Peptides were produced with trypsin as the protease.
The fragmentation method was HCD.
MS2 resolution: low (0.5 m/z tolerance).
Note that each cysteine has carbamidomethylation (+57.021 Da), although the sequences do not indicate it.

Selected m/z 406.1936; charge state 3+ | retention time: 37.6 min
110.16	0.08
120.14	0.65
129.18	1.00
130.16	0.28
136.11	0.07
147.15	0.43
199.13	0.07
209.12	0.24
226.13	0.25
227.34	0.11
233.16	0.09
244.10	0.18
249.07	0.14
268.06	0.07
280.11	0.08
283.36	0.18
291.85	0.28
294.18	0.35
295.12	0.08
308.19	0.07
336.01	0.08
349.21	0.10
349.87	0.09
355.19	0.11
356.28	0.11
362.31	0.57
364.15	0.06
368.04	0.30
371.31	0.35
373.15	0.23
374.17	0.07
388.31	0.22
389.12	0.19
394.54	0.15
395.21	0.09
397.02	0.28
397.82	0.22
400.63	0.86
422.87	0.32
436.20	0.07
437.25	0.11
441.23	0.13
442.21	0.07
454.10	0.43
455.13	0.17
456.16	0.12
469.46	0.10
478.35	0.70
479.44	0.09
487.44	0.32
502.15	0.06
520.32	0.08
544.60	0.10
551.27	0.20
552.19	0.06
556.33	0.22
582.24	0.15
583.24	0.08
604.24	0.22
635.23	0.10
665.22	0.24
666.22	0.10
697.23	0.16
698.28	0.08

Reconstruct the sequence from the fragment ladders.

The precursor appears at m/z 406.1936 with charge 3+; its neutral mass is 1215.559 Da.

y ladder as read from the C-terminus, with water plus a proton (19.018) as the base:
y1 147.15: +128.13 = K/Q
y2 294.18: +147.03 = F
y3 454.10: +159.92 = C(+57.02)
y4 582.24: +128.14 = K/Q
y5 697.23: +114.99 = D
From the last y ion to the whole peptide (MH+): 519.34 = residues not identified by this step

b series from the N-terminal end, starting value H+ (1.007):
b2 244.10: +243.09 = a gap (could be D + K/Q, or E + N, or G + W, or R + S, in either order)
b3 373.15: +129.05 = E
b4 520.32: +147.17 = F
b5 635.23: +114.91 = D

These steps get as far as [gap 243.09]EFD(K/Q)CF(K/Q), leaving the gaps open.

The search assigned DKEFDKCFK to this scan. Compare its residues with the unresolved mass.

DK accounts for the 243.09 gap (calc. 243.122).
The whole peptide comes to 1215.559 Da, against 1215.559 measured.

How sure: 99%
Identified fragments:
147.15	y1+ +K
294.18	y2+ +F
454.10	y3+ +C
582.24	y4+ +K
291.85	y4++
697.23	y5+ +D
349.21	y5++
422.87	y6++ +F
487.44	y7++ +E
551.27	y8++ +K
244.10	b2+ +DK
373.15	b3+ +E
520.32	b4+ +F
635.23	b5+ +D
129.18	y1-H2O+
436.20	y3-H2O+
226.13	b2-H2O+
355.19	b3-H2O+
502.15	b4-H2O+
120.14	imm F
374.17	b3+ iso1
455.13	y3+ iso1
698.28	y5+ iso1